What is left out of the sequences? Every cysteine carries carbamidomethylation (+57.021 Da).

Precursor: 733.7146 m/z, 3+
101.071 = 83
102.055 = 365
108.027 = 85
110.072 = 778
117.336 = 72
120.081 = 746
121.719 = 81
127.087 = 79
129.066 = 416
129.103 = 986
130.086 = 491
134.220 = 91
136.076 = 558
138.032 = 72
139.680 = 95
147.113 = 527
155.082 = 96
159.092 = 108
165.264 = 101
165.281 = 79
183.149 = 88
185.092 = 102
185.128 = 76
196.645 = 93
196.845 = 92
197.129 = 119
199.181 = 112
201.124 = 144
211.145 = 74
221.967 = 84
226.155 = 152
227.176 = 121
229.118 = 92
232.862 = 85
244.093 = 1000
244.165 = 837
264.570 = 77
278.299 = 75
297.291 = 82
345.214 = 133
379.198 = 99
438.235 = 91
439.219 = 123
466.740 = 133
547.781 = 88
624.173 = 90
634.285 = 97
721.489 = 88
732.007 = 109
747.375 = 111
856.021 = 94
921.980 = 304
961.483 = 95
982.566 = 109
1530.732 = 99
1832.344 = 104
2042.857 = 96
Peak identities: {"147.113": "y(1)", "244.165": "y(2)", "345.214": "y(3)", "634.285": "y(5)", "747.375": "y(6)", "921.980": "y(15)(2+)", "129.066": "b(2)", "244.093": "b(3)", "129.103": "y(1)-18", "130.086": "y(1)-17", "226.155": "y(2)-18", "101.071": "a(2)", "199.181": "int(LI-28)", "201.124": "int(LS)", "227.176": "int(LI)", "229.118": "int(DL)", "102.055": "imm E", "110.072": "imm H", "120.081": "imm F"}
Likeliest peptide: AGDLSNELVRHFLIECTPK - probable
Mods: only the fixed ones; Calculated monoisotopic mass: 2198.1154 Da; Protein's organism: Mus musculus; Stretches of unproven order: A1-G2, S5-L13, E15-C16

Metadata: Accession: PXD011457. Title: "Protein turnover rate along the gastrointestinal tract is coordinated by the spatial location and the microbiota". Organism: Mus musculus. The sample: fraction: SAX fraction pH 3. Enzyme used for proteolysis: trypsin. Acquired with HCD fragmentation.